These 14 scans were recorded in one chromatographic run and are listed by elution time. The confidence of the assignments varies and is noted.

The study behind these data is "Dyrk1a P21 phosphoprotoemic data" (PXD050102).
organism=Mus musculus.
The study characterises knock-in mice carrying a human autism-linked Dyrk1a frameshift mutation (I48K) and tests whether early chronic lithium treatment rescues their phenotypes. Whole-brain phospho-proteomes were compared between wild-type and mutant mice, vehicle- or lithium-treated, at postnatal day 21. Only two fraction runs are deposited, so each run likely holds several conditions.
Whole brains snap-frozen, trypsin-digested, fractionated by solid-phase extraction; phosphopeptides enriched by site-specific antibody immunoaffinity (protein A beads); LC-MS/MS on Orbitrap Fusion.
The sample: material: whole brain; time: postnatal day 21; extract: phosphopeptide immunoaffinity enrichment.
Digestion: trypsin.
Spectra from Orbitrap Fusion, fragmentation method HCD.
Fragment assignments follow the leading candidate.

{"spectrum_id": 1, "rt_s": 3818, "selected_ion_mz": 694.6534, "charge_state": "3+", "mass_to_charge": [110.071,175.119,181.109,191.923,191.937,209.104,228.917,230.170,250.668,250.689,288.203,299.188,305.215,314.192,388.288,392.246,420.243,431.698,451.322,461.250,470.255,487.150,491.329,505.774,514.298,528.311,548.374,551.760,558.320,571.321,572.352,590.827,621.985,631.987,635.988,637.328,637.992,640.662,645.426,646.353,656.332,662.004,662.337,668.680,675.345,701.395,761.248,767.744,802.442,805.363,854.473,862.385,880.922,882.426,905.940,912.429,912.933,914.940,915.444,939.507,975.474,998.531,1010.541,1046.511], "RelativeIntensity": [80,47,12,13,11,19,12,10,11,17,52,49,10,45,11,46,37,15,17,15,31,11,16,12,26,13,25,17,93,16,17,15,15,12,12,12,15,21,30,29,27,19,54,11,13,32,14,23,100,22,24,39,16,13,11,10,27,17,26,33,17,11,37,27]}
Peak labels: -
Sequence: unknown
Precursor neutral mass: 2080.938 Da

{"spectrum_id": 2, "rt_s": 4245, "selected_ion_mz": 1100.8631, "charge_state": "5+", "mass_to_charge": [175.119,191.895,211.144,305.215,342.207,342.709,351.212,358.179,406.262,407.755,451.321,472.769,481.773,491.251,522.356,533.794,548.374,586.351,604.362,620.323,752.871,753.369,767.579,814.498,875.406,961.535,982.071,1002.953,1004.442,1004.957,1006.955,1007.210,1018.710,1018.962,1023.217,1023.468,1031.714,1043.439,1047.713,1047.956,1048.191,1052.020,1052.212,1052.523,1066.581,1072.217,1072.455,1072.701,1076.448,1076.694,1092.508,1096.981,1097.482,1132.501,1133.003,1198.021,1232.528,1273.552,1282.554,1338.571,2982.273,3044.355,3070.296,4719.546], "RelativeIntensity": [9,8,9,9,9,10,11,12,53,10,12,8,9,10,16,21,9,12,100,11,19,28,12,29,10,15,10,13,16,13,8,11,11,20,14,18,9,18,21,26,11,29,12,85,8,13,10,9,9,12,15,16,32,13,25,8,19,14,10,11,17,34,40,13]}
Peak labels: -
Sequence: unassigned
Precursor neutral mass: 5499.279 Da

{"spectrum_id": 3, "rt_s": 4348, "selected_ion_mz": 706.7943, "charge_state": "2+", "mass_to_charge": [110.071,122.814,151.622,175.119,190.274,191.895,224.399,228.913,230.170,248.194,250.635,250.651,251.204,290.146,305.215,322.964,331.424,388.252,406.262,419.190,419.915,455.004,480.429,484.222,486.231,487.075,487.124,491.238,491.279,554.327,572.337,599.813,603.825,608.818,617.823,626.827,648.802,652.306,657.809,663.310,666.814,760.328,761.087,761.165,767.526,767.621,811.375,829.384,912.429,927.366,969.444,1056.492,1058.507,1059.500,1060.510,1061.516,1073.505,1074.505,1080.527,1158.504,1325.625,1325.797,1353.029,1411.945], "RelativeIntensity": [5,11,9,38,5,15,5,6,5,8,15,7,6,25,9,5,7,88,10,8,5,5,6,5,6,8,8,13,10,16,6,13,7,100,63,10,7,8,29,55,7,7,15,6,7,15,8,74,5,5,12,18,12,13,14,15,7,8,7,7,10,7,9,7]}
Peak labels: 175.119 -> y1; 290.146 -> y2; 305.215 -> cleaved tag; 419.190 -> y3; 486.231 -> b1; 652.306 -> b3-H3PO4; 657.809 -> prec-H3PO4++; 663.310 -> y5; 829.384 -> y7-H3PO4; 927.366 -> y7
Sequence: (tmtpro)-T(ph)PS(ph)PFEDR 0.75
Precursor neutral mass: 1411.574 Da

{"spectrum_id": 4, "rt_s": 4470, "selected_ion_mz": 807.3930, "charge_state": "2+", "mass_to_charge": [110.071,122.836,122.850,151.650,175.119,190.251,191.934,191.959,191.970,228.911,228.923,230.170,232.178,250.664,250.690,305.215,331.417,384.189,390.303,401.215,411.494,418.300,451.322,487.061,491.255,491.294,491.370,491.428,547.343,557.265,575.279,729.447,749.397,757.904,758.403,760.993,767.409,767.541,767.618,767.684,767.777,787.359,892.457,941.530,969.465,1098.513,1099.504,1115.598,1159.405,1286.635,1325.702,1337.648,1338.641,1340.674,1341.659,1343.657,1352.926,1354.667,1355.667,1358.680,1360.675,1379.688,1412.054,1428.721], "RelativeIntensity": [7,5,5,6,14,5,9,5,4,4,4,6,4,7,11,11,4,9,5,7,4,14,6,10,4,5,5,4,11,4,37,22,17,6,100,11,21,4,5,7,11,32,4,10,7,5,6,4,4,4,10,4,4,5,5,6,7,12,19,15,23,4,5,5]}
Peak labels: 175.119 -> y1; 305.215 -> cleaved tag; 384.189 -> y3-NH3; 390.303 -> a1; 401.215 -> y3; 418.300 -> b1; 547.343 -> b2; 557.265 -> y5-H2O; 575.279 -> y5; 729.447 -> b4-H3PO4; 758.403 -> prec-H3PO4++; 787.359 -> y7; 941.530 -> b6-H3PO4; 969.465 -> y9-H3PO4; 1098.513 -> y10-H3PO4; 1115.598 -> b8-H3PO4
Sequence: (tmtpro)-LEIS(ph)PDSSPER 0.85
Intensity explained: 46% | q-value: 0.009 | Precursor neutral mass: 1612.771 Da

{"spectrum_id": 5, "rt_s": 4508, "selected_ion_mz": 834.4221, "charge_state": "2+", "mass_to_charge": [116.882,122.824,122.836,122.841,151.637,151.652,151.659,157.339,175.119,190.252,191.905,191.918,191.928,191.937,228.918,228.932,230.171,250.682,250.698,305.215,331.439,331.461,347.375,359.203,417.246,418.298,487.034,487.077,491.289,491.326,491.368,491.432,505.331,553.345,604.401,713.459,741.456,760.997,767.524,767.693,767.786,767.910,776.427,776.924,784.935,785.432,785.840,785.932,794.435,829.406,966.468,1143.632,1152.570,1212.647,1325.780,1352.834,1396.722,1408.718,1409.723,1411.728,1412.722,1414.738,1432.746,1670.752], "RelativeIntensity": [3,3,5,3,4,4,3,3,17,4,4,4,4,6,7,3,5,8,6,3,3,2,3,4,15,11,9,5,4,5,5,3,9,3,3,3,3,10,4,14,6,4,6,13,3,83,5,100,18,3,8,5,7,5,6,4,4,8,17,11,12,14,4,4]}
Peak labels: 175.119 -> y1; 305.215 -> cleaved tag; 417.246 -> y3; 418.298 -> b1; 505.331 -> b2; 604.401 -> b3; 713.459 -> a4; 741.456 -> b4; 785.432 -> prec-H3PO4++; 785.932 -> prec-H3PO4++ M+1; 829.406 -> y7-H3PO4; 966.468 -> y8-H3PO4; 1152.570 -> y10-H3PO4
Sequence: (tmtpro)-LSVHS(ph)VEDLER 0.75
Precursor neutral mass: 1666.830 Da

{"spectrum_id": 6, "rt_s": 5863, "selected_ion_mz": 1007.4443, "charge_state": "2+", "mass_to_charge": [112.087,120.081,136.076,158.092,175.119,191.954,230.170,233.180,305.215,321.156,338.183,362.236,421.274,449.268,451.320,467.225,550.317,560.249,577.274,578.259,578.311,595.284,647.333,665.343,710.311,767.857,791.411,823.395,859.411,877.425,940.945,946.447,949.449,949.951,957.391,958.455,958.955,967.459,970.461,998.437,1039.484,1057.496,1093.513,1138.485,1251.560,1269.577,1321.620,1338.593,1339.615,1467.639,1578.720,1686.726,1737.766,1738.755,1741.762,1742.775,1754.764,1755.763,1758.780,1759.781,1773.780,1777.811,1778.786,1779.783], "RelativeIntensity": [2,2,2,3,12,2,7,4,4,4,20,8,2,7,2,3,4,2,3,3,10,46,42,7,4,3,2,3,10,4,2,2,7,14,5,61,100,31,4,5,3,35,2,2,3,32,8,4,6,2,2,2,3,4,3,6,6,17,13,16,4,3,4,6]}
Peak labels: 112.087 -> immonium R-NH3; 136.076 -> immonium Y; 158.092 -> y1-NH3; 175.119 -> y1; 560.249 -> b4-CH4SO; 595.284 -> y11-NH3++; 859.411 -> y8; 946.447 -> y9; 998.437 -> prec-H2O++; 1093.513 -> y10
Sequence: (ac)-M(ox)YRDSPLM(ox)STPVANDSR 0.30
Precursor neutral mass: 2012.874 Da

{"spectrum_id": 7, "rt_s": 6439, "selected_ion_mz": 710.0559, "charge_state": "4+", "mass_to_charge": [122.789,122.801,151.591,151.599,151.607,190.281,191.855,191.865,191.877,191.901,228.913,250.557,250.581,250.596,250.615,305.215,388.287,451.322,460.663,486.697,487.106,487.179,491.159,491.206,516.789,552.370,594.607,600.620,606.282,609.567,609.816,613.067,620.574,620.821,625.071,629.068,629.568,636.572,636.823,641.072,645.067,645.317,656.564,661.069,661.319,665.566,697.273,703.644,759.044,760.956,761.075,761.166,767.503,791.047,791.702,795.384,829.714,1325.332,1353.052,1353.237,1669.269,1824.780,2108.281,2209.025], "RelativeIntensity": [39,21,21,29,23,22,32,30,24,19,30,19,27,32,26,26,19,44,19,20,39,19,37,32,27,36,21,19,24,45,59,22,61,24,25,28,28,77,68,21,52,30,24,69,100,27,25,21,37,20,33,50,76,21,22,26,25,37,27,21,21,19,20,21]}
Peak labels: -
Sequence: no reliable match
Precursor neutral mass: 2836.194 Da

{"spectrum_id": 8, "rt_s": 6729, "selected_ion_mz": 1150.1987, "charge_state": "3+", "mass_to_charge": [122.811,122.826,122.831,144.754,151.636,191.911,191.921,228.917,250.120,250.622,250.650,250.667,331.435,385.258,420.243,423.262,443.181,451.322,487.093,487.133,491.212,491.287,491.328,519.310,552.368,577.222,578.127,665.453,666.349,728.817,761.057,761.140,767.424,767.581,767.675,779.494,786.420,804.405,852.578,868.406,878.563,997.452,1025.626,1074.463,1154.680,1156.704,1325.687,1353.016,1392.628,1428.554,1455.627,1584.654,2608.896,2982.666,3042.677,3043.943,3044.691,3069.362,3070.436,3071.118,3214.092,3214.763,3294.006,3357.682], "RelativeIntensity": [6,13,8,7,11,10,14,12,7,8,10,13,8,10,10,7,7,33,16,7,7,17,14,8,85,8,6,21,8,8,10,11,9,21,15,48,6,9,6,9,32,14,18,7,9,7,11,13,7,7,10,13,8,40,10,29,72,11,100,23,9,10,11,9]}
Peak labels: -
Sequence: not identified
Precursor neutral mass: 3447.574 Da

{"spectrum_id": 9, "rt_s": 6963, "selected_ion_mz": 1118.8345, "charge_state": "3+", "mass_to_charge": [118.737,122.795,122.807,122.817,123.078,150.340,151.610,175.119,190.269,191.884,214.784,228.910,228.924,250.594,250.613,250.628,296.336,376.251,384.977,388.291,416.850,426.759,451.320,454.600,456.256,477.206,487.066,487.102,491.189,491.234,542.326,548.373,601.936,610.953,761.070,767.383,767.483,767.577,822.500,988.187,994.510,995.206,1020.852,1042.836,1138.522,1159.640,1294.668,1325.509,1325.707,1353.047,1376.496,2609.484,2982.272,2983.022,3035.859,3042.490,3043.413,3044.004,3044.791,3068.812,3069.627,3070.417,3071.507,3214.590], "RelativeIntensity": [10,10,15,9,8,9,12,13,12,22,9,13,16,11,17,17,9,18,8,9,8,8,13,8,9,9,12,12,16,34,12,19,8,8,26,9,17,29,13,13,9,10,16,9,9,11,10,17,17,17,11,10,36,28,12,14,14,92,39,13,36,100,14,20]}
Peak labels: -
Sequence: no peptide assigned
Precursor neutral mass: 3353.482 Da

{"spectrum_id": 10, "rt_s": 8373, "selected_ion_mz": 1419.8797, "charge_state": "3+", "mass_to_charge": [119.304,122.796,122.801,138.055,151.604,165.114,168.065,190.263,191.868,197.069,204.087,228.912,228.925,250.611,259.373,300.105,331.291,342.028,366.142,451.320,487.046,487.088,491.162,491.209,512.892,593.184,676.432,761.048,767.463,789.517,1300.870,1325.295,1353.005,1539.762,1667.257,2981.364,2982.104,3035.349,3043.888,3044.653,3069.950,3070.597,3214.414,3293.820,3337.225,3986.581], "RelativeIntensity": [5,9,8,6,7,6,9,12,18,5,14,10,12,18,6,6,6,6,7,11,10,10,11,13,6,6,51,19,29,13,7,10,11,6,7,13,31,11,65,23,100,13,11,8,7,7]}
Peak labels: -
Sequence: unassigned
Precursor neutral mass: 4256.617 Da

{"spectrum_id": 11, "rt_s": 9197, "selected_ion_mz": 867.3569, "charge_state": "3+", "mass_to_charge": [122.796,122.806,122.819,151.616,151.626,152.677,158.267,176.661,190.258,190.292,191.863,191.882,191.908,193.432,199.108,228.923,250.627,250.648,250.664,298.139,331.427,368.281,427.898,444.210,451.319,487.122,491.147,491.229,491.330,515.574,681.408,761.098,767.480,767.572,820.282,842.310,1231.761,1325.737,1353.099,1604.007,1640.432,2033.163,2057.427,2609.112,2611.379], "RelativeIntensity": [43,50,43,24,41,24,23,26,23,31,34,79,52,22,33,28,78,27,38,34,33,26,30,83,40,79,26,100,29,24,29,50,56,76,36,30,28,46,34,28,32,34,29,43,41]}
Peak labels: -
Sequence: unassigned
Precursor neutral mass: 2599.049 Da

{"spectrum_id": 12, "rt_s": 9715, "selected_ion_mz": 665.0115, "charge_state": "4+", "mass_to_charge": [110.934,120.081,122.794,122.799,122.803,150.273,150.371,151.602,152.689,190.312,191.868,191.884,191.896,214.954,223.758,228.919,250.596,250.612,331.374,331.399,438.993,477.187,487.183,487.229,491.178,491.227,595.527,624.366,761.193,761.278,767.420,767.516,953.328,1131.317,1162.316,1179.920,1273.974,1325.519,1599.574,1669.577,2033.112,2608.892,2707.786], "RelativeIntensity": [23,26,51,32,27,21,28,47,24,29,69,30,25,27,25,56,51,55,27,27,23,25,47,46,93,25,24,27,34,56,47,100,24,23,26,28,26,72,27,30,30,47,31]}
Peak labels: -
Sequence: no confident match
Precursor neutral mass: 2656.017 Da

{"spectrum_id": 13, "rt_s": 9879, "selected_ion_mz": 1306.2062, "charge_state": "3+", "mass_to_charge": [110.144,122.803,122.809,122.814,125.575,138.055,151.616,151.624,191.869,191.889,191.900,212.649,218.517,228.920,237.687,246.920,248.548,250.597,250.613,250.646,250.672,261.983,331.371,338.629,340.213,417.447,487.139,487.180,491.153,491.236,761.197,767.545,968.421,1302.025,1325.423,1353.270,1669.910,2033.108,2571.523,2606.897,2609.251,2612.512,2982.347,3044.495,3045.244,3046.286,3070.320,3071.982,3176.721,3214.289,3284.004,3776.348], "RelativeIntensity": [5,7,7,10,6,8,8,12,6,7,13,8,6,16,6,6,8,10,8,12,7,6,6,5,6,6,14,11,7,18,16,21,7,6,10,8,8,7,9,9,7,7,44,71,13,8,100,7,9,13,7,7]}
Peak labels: -
Sequence: unidentified
Precursor neutral mass: 3915.597 Da

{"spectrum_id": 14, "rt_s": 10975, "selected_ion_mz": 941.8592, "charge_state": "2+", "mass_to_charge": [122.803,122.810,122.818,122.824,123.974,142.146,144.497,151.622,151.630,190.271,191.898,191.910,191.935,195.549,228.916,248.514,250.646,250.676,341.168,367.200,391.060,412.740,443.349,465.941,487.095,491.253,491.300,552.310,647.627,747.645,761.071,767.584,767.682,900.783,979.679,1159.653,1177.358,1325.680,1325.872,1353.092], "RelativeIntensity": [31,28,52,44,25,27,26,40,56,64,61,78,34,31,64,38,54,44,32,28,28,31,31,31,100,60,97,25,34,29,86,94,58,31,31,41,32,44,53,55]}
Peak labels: -
Sequence: unidentified
Precursor neutral mass: 1881.704 Da